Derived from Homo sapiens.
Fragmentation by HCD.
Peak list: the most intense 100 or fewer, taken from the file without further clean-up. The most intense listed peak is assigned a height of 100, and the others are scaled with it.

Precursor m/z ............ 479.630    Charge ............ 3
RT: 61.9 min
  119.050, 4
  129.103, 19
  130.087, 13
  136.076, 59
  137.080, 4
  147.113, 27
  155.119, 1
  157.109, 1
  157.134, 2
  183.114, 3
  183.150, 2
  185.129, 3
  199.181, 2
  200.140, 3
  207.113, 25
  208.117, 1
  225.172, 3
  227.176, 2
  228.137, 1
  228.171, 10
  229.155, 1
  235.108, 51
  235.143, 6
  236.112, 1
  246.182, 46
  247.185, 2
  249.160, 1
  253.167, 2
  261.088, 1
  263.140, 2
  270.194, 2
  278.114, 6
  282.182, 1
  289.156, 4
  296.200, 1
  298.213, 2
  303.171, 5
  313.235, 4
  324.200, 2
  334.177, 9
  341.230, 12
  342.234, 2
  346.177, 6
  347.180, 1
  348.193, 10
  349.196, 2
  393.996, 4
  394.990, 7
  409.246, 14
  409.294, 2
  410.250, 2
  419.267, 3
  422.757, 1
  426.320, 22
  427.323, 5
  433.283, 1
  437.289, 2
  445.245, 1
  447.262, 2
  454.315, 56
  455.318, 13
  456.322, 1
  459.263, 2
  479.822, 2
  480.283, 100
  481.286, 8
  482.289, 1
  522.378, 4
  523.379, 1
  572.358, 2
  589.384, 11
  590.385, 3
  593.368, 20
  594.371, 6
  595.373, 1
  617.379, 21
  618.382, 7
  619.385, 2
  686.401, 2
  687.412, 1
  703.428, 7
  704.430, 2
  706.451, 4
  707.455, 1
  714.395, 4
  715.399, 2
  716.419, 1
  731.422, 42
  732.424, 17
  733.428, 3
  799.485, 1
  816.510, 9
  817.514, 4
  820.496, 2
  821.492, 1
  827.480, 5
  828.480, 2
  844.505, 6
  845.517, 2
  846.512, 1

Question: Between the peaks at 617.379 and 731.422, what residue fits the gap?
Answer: The gap equals 114.043 and corresponds to asparagine (N), which has a residue mass of 114.043.

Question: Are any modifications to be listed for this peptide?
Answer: No, there is none to report.

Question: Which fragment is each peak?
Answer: [(129.103, "y1-H2O"), (130.087, "y1-NH3"), (136.076, "imm(Y)"), (137.080, "imm(Y) isotope"), (147.113, "y1"), (157.134, "int LA-CO"), (185.129, "int LA"), (199.181, "int LL-CO"), (207.113, "int AY-CO"), (208.117, "int AY-CO isotope"), (227.176, "int LL"), (228.171, "y2-H2O"), (229.155, "y2-NH3"), (235.108, "int AY"), (235.143, "int YV-CO"), (236.112, "int AY isotope"), (246.182, "y2"), (247.185, "y2 isotope"), (253.167, "b2-NH3"), (263.140, "int YV"), (270.194, "b2"), (278.114, "int YN"), (298.213, "int LAL"), (313.235, "a3"), (324.200, "b3-NH3"), (334.177, "int AYV"), (341.230, "b3"), (342.234, "b3 isotope"), (348.193, "int ALY"), (349.196, "int ALY isotope"), (409.246, "y3"), (410.250, "y3 isotope"), (422.757, "b7(2+)"), (426.320, "a4"), (427.323, "a4 isotope"), (437.289, "b4-NH3"), (447.262, "int LAYV"), (454.315, "b4"), (455.318, "b4 isotope"), (456.322, "b4 2nd isotope"), (589.384, "a5"), (590.385, "a5 isotope"), (593.368, "y5"), (594.371, "y5 isotope"), (595.373, "y5 2nd isotope"), (617.379, "b5"), (618.382, "b5 isotope"), (619.385, "b5 2nd isotope"), (703.428, "a6"), (704.430, "a6 isotope"), (706.451, "y6"), (707.455, "y6 isotope"), (714.395, "b6-NH3"), (715.399, "b6-NH3 isotope"), (731.422, "b6"), (732.424, "b6 isotope"), (733.428, "b6 2nd isotope"), (816.510, "a7"), (817.514, "a7 isotope"), (820.496, "y7"), (821.492, "y7 isotope"), (827.480, "b7-NH3"), (828.480, "b7-NH3 isotope"), (844.505, "b7")]

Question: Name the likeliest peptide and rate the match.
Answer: RLALYNLLAYVK, probability 0.90

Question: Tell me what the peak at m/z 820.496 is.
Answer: m/z 820.496: y7, the last 7 residues (NLLAYVK), charge 1+.